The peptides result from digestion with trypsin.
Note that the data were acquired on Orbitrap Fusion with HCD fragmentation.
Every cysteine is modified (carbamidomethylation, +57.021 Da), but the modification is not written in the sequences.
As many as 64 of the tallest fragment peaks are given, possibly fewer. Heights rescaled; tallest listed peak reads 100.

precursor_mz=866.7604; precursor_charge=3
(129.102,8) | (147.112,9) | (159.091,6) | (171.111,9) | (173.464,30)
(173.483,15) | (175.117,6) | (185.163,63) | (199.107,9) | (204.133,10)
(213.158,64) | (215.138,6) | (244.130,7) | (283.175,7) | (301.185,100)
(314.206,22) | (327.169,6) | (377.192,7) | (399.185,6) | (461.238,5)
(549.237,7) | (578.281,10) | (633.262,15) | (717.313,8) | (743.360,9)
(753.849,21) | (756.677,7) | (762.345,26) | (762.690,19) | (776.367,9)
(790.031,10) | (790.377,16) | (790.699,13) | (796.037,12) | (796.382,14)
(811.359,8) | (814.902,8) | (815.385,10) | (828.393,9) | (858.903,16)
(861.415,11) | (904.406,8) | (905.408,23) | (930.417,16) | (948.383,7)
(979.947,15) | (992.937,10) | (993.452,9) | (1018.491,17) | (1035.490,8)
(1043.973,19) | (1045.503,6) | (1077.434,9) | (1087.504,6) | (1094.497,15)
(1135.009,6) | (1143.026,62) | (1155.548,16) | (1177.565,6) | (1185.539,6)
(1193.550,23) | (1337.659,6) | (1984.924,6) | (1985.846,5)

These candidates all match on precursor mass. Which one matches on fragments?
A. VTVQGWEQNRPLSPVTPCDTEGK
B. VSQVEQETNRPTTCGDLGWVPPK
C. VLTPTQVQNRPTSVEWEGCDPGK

C
b and y ions that find a matching peak: 2 for A, 2 for B and 13 for C.

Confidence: firm, 99%
Fragment assignments: y1 (147.112); y2 (204.133); y3 (301.185); y6 (633.262); y8 (948.383); y16++ (930.417); y17++ (979.947); y18++ (1043.973); y19++ (1094.497); y20++ (1143.026); y21++ (1193.550); y21+++ (796.037); b2 (213.158); b3 (314.206); y1-H2O (129.102); y3-H2O (283.175); y4-NH3 (399.185); a2 (185.163); TP-CO internal (171.111); TP internal (199.107); LT internal (215.138); W immonium (159.091)